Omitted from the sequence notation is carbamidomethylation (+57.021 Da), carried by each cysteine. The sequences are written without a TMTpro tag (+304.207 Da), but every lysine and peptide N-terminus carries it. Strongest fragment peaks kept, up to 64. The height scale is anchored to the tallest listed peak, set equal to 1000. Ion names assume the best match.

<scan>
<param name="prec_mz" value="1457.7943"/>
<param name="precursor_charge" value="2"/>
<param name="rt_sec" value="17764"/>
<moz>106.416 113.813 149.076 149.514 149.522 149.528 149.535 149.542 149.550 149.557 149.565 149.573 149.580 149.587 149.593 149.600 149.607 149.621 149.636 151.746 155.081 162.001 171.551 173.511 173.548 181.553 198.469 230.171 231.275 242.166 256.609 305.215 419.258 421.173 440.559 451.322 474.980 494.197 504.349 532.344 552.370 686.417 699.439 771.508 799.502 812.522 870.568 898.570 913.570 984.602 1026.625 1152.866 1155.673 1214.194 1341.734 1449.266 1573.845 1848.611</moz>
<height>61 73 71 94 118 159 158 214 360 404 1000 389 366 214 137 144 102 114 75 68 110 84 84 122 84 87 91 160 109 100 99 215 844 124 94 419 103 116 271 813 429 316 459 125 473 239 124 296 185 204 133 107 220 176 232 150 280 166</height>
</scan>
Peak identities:
- y1 +K, 451.322
- y2 +T, 552.370
- y3 +F, 699.439
- y4 +L, 812.522
- y5 +T, 913.570
- y6 +A, 984.602
- y11, 1573.845
- b1 +N, 419.258
- b2 +L, 532.344
- b4 +PG, 686.417
- b5 +L, 799.502
- b6 +V, 898.570
- b7 +Q, 1026.625
- b8 +E, 1155.673
- b10 +GE, 1341.734
- a2, 504.349
- a5, 771.508
- parent-NH3²⁺, 1449.266
- internal PG, 155.081
- tag ion, 305.215
Assignment: NLPGLVQEGEPFSEEATLFTK
Confidence in the match: 99%
Molecular formula: C120[13C]14H210N26[15N]4O41
Calculated mass: 2913.5621 Da
Precursor error: +4.1 ppm
Intensity explained: 50%
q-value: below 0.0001
From protein: Staphylococcal nuclease domain-containing protein 1 (Snd1, Q78PY7)
Taxon: Mus musculus
Neutral mass: 2913.574 Da
Order not fixed by the main ion series: P3-G4, G9-E10, P11-E15

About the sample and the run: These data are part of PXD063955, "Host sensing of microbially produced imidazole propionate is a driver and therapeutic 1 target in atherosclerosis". Sample origin: Mus musculus. Protein digestion was performed with trypsin. Spectra were recorded on Orbitrap Fusion using HCD fragmentation.